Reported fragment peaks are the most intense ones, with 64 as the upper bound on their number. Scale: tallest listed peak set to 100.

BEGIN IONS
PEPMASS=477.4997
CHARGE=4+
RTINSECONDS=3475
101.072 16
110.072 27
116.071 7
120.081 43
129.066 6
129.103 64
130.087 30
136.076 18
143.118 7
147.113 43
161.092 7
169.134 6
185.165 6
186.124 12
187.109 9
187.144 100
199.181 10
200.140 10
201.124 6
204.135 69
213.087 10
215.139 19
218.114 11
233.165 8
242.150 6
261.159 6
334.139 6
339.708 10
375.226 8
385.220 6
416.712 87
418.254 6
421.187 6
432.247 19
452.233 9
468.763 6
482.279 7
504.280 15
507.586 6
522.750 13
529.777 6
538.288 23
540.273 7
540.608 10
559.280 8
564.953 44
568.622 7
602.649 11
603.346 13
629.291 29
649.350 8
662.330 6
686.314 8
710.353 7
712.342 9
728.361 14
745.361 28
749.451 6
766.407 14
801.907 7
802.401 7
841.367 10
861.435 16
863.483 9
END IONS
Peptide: TLLRHGANPDLRDEDGK
ID confidence: 99%
Modifications: none | Theoretical neutral mass: 1905.9657 Da | Cleavages seen: 8 of 16 | Protein match: E3 ubiquitin-protein ligase HECTD1 (HECTD1, Q9ULT8) | Protein positions: 445-461 | Protein's organism: Homo sapiens | Order taken from the database: L3-G6, P9-D10, L11-D15
Peak labels: 101.072 is internal GA-CO | 110.072 is imm H | 129.066 is internal GA | 129.103 is y1-H2O | 130.087 is y1-NH3 | 147.113 is y1 | 186.124 is y2-H2O | 187.109 is y2-NH3 | 187.144 is a2 | 204.135 is y2 | 213.087 is internal PD | 215.139 is b2 | 339.708 is b6(2+) | 375.226 is b7(2+) | 385.220 is internal DLR | 416.712 is y7(2+) | 432.247 is b8(2+) | 522.750 is y9(2+) | 529.777 is b10-NH3(2+) | 538.288 is b10(2+) | 564.953 is y15(3+) | 568.622 is b15(3+) | 602.649 is y16(3+) | 749.451 is b7 | 863.483 is b8

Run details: The analysed material came from Homo sapiens. Conditions of this sample: method: Q Exactive, LC-MS/MS. Enzyme: trypsin. Fragmentation: HCD.